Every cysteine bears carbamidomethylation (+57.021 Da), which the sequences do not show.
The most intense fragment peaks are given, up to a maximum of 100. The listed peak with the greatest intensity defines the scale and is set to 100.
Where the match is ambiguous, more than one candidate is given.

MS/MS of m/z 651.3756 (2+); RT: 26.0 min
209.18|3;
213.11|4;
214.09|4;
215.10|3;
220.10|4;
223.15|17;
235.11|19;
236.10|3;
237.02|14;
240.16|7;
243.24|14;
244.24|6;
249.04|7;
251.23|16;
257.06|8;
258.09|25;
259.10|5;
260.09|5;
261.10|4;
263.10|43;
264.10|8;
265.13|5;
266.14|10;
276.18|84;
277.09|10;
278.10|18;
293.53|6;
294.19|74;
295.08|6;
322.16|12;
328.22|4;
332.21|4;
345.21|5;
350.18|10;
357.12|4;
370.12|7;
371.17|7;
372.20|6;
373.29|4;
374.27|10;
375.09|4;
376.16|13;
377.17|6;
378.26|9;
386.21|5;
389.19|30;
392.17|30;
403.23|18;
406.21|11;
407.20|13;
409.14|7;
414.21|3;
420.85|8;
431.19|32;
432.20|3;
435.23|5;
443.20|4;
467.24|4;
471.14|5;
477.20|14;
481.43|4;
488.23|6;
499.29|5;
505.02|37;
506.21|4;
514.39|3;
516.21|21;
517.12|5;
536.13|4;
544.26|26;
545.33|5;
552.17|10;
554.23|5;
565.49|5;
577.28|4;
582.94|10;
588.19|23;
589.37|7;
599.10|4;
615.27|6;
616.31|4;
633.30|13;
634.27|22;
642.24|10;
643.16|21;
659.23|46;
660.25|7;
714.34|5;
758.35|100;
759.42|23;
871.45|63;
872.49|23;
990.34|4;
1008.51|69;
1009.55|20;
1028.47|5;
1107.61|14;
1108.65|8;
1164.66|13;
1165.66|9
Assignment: HGVHIVAGSVAVR (almost certain, 99%)
Modifications: none
Chemical formula: C57H96N20O15
Calculated mass: 1300.7364 Da
Error: +0.2 ppm
Matched intensity: 56%
Bonds covered: 9 of 12
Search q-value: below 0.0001
Protein match: 2-oxoglutaramate amidase (mtnU, O31664)
Order taken from the database: G8-V10, V12-R13
Labelled peaks: y2-17 257.06; a3 266.14; b3-18 276.18; b3 294.19; y3 345.21; a4 403.23; b4 431.19; b4+i 432.20; y10^2 505.02; a5 516.21; b5 544.26; b5+i 545.33; y12^2 582.94; y6 588.19; y6+i 589.37; b6 643.16; y7 659.23; y7+i 660.25; b7 714.34; y8 758.35; y8+i 759.42; y9 871.45; y9+i 872.49; y10 1008.51; y10+i 1009.55; b11 1028.47; y11 1107.61; y11+i 1108.65; y12 1164.66; y12+i 1165.66

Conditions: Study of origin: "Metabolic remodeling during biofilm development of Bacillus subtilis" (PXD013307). Taxon: Bacillus subtilis subsp. subtilis NCIB 3610 = ATCC 6051 = DSM 10. Sample conditions: strain: NCIB 3610; material: pellicle biofilm cells; time: 28 h. Proteins were cut into peptides with trypsin. The data were collected using HCD fragmentation. Fragment masses are of low resolution, good to about 0.5 m/z.